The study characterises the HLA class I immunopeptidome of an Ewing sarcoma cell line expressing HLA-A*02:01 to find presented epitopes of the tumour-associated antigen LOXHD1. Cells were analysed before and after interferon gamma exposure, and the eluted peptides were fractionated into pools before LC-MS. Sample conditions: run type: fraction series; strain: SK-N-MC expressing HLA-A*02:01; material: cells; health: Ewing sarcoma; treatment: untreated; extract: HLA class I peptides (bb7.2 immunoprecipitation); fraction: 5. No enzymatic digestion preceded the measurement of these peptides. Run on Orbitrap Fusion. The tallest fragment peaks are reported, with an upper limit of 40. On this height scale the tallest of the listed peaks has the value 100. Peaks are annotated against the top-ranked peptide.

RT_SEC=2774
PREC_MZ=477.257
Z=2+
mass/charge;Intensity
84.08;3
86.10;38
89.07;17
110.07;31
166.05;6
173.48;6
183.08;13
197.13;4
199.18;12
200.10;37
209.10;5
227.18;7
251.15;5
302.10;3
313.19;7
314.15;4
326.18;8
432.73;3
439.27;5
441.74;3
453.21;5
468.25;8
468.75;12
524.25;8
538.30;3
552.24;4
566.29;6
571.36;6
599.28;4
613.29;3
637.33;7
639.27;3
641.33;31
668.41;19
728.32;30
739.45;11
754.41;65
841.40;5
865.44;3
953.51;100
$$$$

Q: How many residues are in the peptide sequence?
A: Residues: 9.

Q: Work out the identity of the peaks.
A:
326.18 → y3 +HAV
439.27 → y4 +I
641.33 → y6 +SD
754.41 → y7 +L
441.74 → y8 2+ +Q
200.10 → b2 +AQ
313.19 → b3 +L
865.44 → y8-NH3
432.73 → y8-H2O 2+
183.08 → b2-NH3
468.25 → prec-H2O 2+
468.75 → prec-NH3 2+
953.51 → prec
209.10 → int(HA)
251.15 → int(IH)
453.21 → int(SDIH)
86.10 → imm(L/I)
110.07 → imm(H)

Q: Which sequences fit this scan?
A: AQLSDIHAV (near certain, 99%)